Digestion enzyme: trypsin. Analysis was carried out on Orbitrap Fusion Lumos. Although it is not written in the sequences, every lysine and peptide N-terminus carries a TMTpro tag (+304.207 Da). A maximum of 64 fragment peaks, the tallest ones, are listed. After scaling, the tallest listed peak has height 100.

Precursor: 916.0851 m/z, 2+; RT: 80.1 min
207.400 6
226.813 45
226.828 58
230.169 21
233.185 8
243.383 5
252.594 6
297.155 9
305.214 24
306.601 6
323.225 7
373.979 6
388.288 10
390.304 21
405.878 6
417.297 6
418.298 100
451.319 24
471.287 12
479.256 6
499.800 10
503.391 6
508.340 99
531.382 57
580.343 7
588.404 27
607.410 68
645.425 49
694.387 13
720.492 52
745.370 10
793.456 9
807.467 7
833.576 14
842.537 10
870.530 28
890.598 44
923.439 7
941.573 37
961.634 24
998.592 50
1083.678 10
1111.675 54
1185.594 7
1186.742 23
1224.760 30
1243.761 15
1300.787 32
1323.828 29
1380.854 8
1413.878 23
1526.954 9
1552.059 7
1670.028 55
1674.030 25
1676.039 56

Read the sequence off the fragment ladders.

Precursor at m/z 916.0851 and 2+, hence neutral mass 1830.156 Da.

Start at 19.018 (water plus a proton) and follow the y series from the C-terminus:
y1 451.319: +432.301 = K(+304.21)
y2 508.340: +57.021 = G
y3 607.410: +99.070 = V
y4 720.492: +113.082 = L/I
y5 833.576: +113.084 = L/I
y6 890.598: +57.022 = G
y7 961.634: +71.036 = A
y9 1186.742: +225.108 = a gap that may be P + Q (this step gives no order)
y10 1243.761: +57.019 = G
y11 1300.787: +57.026 = G
y12 1413.878: +113.091 = L/I
Taking the last y ion from MH+ leaves 417.28 = L/I with the terminal +304.21

Here is the b series, read from the N-terminus and starting from a proton (1.007):
b1 418.298: +417.291 = L/I with the terminal +304.21
b2 531.382: +113.084 = L/I
b3 588.404: +57.022 = G
b4 645.425: +57.021 = G
b6 870.530: +225.105 = a gap that may be P + Q (this step gives no order)
b7 941.573: +71.043 = A
b8 998.592: +57.019 = G
b9 1111.675: +113.083 = L/I
b10 1224.760: +113.085 = L/I
b11 1323.828: +99.068 = V
b12 1380.854: +57.026 = G
End of the b ladder to MH+ - H2O: 432.30 = K(+304.21)

What the steps support is LLGG[gap 225.105]AGLLVGK; they leave the rest open. Leu and Ile weigh the same, so both are written L.

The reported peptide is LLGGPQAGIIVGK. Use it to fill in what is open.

- PQ: calculated 225.111, observed 225.105
Its calculated mass is 1830.159 Da, and the precursor gives 1830.156.

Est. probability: 99%
Peak identities: b_1 418.298, y_2 508.340, y_3 607.410, b_2 531.382, b_9 1111.675, y_4 720.492, b_8 998.592, b_4 645.425, y_6 890.598, b_7 941.573, y_11 1300.787, b_10 1224.760, b_11 1323.828, b_6 870.530, b_3 588.404, y_7 961.634, intact tag 305.214, y_1 451.319, y_12 1413.878, y_9 1186.742, a_1 390.304, y_10 1243.761, y_5 833.576, a_6 842.537, a_9 1083.678, PQA internal 297.155, b_12 1380.854, PQAGII internal 580.343, a_2 503.391